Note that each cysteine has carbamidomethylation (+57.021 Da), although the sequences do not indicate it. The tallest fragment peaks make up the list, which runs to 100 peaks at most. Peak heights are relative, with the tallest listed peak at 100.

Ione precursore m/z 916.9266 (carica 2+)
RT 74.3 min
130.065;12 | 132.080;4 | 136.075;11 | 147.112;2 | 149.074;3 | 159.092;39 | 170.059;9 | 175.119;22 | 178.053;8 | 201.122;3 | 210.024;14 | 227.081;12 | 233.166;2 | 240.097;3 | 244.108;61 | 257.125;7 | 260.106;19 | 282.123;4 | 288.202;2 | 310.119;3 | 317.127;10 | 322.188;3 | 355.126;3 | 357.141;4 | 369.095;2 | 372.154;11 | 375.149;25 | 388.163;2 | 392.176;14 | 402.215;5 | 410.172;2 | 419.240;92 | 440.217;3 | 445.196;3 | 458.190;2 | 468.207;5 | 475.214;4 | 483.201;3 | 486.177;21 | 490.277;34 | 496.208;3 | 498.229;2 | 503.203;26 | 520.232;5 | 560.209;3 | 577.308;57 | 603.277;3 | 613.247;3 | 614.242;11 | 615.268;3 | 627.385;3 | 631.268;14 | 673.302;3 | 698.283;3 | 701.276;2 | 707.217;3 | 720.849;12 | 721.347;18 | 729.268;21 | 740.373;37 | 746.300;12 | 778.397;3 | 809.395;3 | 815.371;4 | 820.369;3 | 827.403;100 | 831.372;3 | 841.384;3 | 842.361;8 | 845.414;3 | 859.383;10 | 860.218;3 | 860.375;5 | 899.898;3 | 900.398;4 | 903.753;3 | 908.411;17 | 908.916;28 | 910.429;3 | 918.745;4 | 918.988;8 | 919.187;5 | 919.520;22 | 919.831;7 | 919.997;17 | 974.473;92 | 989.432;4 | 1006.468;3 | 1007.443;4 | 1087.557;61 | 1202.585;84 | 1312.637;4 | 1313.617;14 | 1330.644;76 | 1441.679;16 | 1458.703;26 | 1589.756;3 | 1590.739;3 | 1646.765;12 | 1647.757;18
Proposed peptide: WGMQQDLFSYSAPFR
Reliability: confident
Close rivals: none
PTMs: none
Mass error: +1.9 ppm
Matched intensity: 81%
Protein: Phycobiliprotein ApcE (apcE, Q55544)
Location: 411-425
Precursor neutral mass: 1831.839 Da
Peaks accounted for:
136.075 imm(Y)
159.092 imm(W)
175.119 y1
244.108 b2
257.125 int QQ
260.106 int MQ
317.127 int GMQ
322.188 y2
357.141 b3-H2O
372.154 int QQD
375.149 b3
388.163 int MQQ
402.215 y3-NH3
419.240 y3
475.214 a4
486.177 b4-NH3
490.277 y4
503.203 b4
577.308 y5
614.242 b5-NH3
631.268 b5
720.849 y12-H2O 2+
721.347 y12-NH3 2+
729.268 b6-NH3
740.373 y6
746.300 b6
809.395 y7-H2O
815.371 y14-NH3 2+
827.403 y7
859.383 b7
908.411 precursor-NH3 2+
908.916 precursor-NH3 2+ M+1
974.473 y8
1087.557 y9
1202.585 y10
1312.637 y11-H2O
1313.617 y11-NH3
1330.644 y11
1441.679 y12-NH3
1458.703 y12
1589.756 y13
1646.765 y14
1647.757 y14 M+1

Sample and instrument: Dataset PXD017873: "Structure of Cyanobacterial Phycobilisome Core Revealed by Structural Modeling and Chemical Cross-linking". The sample is from Synechocystis sp. PCC 6803 substr. GT-S. Sample conditions: treatment: BS3 chemical cross-linking. Digest: trypsin. Instrument of acquisition: Q Exactive HF.